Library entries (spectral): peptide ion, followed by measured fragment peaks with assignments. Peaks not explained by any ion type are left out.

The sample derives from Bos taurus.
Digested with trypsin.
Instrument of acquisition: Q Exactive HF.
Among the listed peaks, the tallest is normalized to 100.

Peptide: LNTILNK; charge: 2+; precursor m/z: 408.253
> 84.081,8% immonium K-17
> 86.097,100% immonium L/I
> 129.102,13% y1-18
> 130.087,3% y1-17
> 147.113,13% y1
> 211.107,5% b2-17
> 228.134,10% b2
> 244.128,4% y2-17
> 261.156,8% y2
> 374.240,9% y3
> 588.369,6% y5
> 702.409,4% y6
Reliability: 95%

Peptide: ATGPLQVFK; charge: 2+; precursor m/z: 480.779
> 70.066,23% immonium P
> 72.081,68% immonium V
> 74.060,20% immonium T
> 84.045,12% immonium Q-17
> 84.081,14% immonium K-17
> 86.097,100% immonium L/I
> 101.071,8% immonium Q
> 120.081,11% immonium F
> 129.102,26% y1-18
> 130.086,7% y1-17
> 145.097,50% a2
> 147.113,24% y1
> 155.081,16% b2-18
> 173.092,32% b2
> 212.104,9% b3-18
> 228.134,4% int QV
> 294.180,10% y2
> 339.203,4% int PLQ
> 366.226,31% y6^2
> 393.248,9% y3
> 394.736,9% y7^2
> 396.223,7% int GPLQ
> 471.774,4% prec-18^2
> 521.302,10% y4
> 634.390,11% y5
> 731.438,9% y6
> 788.469,20% y7
Reliability: 99%

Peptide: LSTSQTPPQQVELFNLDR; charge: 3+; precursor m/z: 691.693
> 173.129,6% a2
> 175.119,39% y1
> 183.113,9% b2-18
> 201.124,21% b2
> 212.105,7% int QT-18
> 216.099,5% int SQ
> 226.119,17% int PQ
> 228.135,6% int QV
> 229.119,11% int VE
> 230.115,5% int QT
> 262.120,5% int FN
> 284.160,14% b3-18
> 290.146,7% y2
> 299.136,9% int TSQ-18
> 317.147,10% int TSQ
> 323.171,22% int PPQ
> 332.674,5% y5^2
> 354.178,9% int PQQ
> 371.191,5% b4-18
> 403.227,10% y3
> 451.232,38% int PPQQ
> 499.251,6% b5-18
> 517.269,37% b5
> 550.301,13% int PPQQV
> 558.291,4% y9-18^2
> 582.289,17% int PQQVE
> 600.300,18% b6-18
> 618.307,24% b6
> 664.340,66% y5
> 671.354,5% y11-17^2
> 679.338,25% int PPQQVE
> 679.861,10% y11^2
> 719.873,15% y12-17^2
> 728.383,100% y12^2
> 777.425,54% y6
> 888.457,10% y7-18
> 906.468,98% y7
> 940.476,9% b9
> 1005.537,49% y8
> 1051.504,5% b10-17
> 1068.525,11% b10
> 1116.576,10% y9-17
> 1133.594,21% y9
> 1244.637,6% y10-17
> 1358.710,9% y11
Reliability: 99%

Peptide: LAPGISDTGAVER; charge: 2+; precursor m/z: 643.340
> 155.081,27% int PG
> 157.134,12% a2
> 175.119,14% y1
> 185.127,9% b2
> 201.123,7% int IS
> 268.166,16% int PGI
> 470.225,10% int PGISD
> 531.285,10% y5
> 542.270,7% y11-18^2
> 551.279,100% y11^2
> 632.336,9% y6
> 747.363,10% y7
> 834.391,36% y8
> 1004.502,15% y10
> 1101.543,11% y11
Reliability: 99%

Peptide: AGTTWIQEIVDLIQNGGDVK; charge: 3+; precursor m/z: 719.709
> 201.124,14% int DL-28
> 227.176,11% int LI
> 229.119,17% int DL
> 242.150,15% int IQ
> 246.180,57% y2
> 344.118,17% int NGGD
> 371.189,23% int IQE
> 475.252,31% y5
> 499.228,20% b5-18
> 517.238,17% b5
> 589.292,83% y6
> 612.315,17% b6-18
> 630.326,20% b6
> 699.342,35% y7-18
> 700.329,71% y7-17
> 717.350,100% y7
> 758.383,16% b7
> 830.440,72% y8
> 869.418,25% b8-18
> 887.420,44% b8
> 943.517,14% y9
> 1000.496,29% b9
> 1058.542,50% y10
> 1157.612,22% y11
> 1196.596,16% b11-18
> 1197.609,18% b11-18 isotope
> 1214.603,42% b11
Reliability: 99%